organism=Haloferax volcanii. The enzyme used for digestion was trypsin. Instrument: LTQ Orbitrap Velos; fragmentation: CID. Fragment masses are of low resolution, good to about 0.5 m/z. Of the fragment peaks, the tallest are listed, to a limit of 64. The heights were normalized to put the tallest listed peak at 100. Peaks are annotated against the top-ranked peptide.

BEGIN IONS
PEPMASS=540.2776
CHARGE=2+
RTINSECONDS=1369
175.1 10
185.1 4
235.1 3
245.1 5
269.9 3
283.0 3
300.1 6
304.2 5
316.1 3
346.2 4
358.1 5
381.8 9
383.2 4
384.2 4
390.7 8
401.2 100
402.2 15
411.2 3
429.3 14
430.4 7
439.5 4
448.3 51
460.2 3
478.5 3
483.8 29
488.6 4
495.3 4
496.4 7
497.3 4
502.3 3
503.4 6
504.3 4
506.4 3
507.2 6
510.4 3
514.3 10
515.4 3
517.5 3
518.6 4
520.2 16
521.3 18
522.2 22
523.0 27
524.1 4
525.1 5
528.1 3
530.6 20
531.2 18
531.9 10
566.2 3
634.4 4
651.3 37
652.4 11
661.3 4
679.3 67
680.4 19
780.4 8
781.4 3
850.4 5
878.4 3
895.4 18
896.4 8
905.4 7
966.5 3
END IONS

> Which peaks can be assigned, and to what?
175.1 is y1 +R; 304.2 is y2 +E; 401.2 is y3 +P; 651.3 is y5 +LH; 780.4 is y6 +E; 390.7 is y6^2+; 895.4 is y7 +D; 448.3 is y7^2+; 966.5 is y8 +A; 483.8 is y8^2+; 185.1 is b2 +LA; 300.1 is b3 +D; 429.3 is b4 +E; 679.3 is b6 +LH; 905.4 is b8 +PE; 383.2 is y3-H2O; 520.2 is y4-H2O; 521.3 is y4-NH3; 634.4 is y5-NH3; 381.8 is y6-H2O^2+; 878.4 is y7-NH3; 411.2 is b4-H2O; 661.3 is b6-H2O; 514.3 is a5; 531.2 is prec-H2O^2+; 402.2 is y3 M+1; 652.4 is y5 M+1; 680.4 is b6 M+1; 781.4 is y6 M+1; 896.4 is y7 M+1

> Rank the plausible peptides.
LADELHPER
Posterior probability: 99%

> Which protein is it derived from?
Small ribosomal subunit protein uS4 (rps4, A0A558G966), residues 162 to 170.

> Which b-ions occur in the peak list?
b2, b3, b4, b6 and b8.